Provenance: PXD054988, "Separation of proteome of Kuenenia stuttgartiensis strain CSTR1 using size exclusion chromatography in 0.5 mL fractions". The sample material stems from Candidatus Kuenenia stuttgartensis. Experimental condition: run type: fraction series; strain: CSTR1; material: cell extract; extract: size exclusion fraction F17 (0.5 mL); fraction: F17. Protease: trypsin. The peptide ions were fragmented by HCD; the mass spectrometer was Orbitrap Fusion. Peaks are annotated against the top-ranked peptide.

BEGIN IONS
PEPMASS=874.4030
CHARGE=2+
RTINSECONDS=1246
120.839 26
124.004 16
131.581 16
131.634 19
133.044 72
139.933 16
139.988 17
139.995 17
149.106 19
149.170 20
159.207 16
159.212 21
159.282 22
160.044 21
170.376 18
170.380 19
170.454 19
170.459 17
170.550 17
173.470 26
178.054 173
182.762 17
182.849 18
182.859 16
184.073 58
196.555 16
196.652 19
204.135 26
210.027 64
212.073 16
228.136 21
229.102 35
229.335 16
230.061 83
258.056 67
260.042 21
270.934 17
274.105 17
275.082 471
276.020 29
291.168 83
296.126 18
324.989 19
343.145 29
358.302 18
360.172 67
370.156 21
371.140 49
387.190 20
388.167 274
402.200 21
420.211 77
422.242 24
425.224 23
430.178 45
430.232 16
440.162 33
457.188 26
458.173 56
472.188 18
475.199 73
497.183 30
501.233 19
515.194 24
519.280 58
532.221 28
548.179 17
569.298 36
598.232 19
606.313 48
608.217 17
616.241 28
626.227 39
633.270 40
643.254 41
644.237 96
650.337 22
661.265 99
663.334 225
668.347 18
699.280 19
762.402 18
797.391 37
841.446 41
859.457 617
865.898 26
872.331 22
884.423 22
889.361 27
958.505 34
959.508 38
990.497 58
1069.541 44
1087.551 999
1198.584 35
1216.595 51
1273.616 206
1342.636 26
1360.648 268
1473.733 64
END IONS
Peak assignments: 204.135 y2, 291.168 y3, 420.211 y4, 519.280 y5, 606.313 y6, 663.334 y7, 762.402 y8, 859.457 y9, 430.232 y9(2+), 990.497 y10, 1087.551 y11, 1216.595 y12, 1273.616 y13, 1360.648 y14, 1473.733 y15, 275.082 b2, 388.167 b3, 475.199 b4, 532.221 b5, 661.265 b6, 889.361 b8, 402.200 y4-H2O, 841.446 y9-H2O, 1069.541 y11-H2O, 1198.584 y12-H2O, 1342.636 y14-H2O, 258.056 b2-NH3, 370.156 b3-H2O, 371.140 b3-NH3, 457.188 b4-H2O, 458.173 b4-NH3, 515.194 b5-NH3, 643.254 b6-H2O, 644.237 b6-NH3, 872.331 b8-NH3, 133.044 a1, 360.172 a3, 633.270 a6, 865.898 p-NH3(2+), 228.136 internal-NL, 229.102 internal-PM, 274.105 internal-SGE, 387.190 internal-LSGE, 425.224 internal-PMPV, 569.298 internal-PVGSVE
Best hit: C[+57.0215]NLSGEPMPVGSVESGK [99%]
Theoretical neutral mass: 1746.7917 Da; Precursor mass error: -0.1 ppm; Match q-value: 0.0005; Precursor neutral mass: 1746.791 Da; Order taken from the database: C1-N2, G16-K17